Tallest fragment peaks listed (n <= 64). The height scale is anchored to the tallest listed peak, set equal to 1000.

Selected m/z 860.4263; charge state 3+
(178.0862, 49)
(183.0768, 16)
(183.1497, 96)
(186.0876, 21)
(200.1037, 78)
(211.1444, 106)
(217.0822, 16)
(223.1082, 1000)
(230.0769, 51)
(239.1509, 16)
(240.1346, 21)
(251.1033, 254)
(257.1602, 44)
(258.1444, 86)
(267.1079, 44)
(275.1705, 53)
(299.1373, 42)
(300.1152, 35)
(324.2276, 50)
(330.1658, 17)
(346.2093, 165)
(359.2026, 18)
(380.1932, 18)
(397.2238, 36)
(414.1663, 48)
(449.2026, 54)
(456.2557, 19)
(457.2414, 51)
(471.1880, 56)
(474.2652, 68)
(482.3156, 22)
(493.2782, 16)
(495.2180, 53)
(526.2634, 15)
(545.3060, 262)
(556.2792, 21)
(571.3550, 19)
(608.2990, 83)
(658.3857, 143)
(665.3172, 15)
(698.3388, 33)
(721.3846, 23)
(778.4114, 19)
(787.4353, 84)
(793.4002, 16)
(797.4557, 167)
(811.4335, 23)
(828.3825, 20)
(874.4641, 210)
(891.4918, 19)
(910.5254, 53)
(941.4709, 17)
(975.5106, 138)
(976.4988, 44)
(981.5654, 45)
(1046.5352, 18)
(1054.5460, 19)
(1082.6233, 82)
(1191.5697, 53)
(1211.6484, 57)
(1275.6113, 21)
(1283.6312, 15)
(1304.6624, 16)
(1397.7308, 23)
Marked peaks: int(NA) (186.0876), int(AQ) (200.1037), int(SE) (217.0822), a2 (223.1082), int(DN) (230.0769), b2 (251.1033), y2-H2O (257.1602), y2-NH3 (258.1444), int(HE) (267.1079), y2 (275.1705), int(SEI) (330.1658), y3 (346.2093), int(IHE) (380.1932), b3 (414.1663), int(YGID) (449.2026), y4-H2O (456.2557), y4-NH3 (457.2414), b4 (471.1880), y4 (474.2652), int(IHEL) (493.2782), int(DIHE) (495.2180), y5 (545.3060), y6 (658.3857), y7 (787.4353), y8 (874.4641), y9 (975.5106), y10 (1046.5352), b10 (1191.5697), y12 (1275.6113), b11 (1304.6624)
What it could be:
1) SYYGIDIHELIDNATSEIAQAQK - secure
Mods: none
Chemical formula: C113H175N29O40
Calculated mass: 2578.2551 Da
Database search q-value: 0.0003
Source protein: AAA+ ATPase domain-containing protein (SMACR_03007, A0A8S8ZJS1)
Species: Sordaria macrospora
Residues whose order the peaks leave open: S1-Y2, I5-L10, D12-N13, Q22-K23

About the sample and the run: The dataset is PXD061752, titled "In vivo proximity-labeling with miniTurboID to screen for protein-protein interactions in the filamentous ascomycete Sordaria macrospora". Organism of origin: Sordaria macrospora. Sample details: material: mycelium, biotin affinity-enriched proteins; medium: Biomalt maize medium. Digestion: trypsin. Acquisition instrument: Q Exactive HF. The software merged each recognised isotope cluster into one peak at charge 1.